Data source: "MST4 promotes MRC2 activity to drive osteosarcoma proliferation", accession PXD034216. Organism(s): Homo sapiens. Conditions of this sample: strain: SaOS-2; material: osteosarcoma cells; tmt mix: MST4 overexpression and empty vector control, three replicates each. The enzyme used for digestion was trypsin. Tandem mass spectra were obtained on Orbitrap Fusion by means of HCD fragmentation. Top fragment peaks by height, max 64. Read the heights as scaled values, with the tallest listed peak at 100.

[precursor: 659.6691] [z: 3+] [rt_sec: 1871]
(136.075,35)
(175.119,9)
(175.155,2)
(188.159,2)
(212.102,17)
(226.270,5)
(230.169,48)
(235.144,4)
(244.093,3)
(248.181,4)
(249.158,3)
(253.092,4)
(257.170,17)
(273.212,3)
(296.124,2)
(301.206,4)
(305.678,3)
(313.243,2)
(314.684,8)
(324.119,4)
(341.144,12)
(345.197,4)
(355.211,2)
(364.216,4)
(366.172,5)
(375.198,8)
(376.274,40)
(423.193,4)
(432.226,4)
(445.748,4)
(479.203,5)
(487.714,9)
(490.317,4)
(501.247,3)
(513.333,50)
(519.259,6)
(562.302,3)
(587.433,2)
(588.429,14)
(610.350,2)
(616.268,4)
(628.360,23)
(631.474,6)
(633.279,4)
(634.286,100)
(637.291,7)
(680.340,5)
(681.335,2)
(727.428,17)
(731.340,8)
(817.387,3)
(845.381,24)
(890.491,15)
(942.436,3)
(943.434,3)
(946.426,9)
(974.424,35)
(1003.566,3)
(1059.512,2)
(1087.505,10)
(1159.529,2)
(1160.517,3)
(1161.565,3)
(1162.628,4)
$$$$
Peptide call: (tmt)-DSSDPNELYVN(deam)HK(tmt)
Probability: 99%
PTMs: a TMT 6/10/11-plex tag on the N-terminus, deamidation on N11 and a TMT 6/10/11-plex tag on K13 | Chemical formula: C80[13C]8H135N19[15N]2O30 | Monoisotopic mass: 1975.9893 Da | Explained intensity: 77% | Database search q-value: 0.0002 | Source protein: DNA-directed RNA polymerases I and III subunit RPAC1 (POLR1C, O15160) | Position in protein: 155-167 | Precursor neutral mass: 1975.985 Da | Residues whose order the peaks leave open: none
Annotated peaks:
136.08 Imm-Y
212.10 PN internal
230.17 tag ion
244.09 NE internal
253.09 N(deam)H internal
257.17 y2 2+
314.68 y3 2+
341.14 PNE internal
345.20 b1
364.22 y4 2+
376.27 y1
432.23 b2
445.75 y5 2+
501.25 b3-H2O
513.33 y2
519.26 b3
610.35 y3-H2O
628.36 y3
634.29 b4
727.43 y4
731.34 b5
817.39 a6
845.38 b6
890.49 y5
946.43 a7
974.42 b7
1003.57 y6
1059.51 a8
1087.51 b8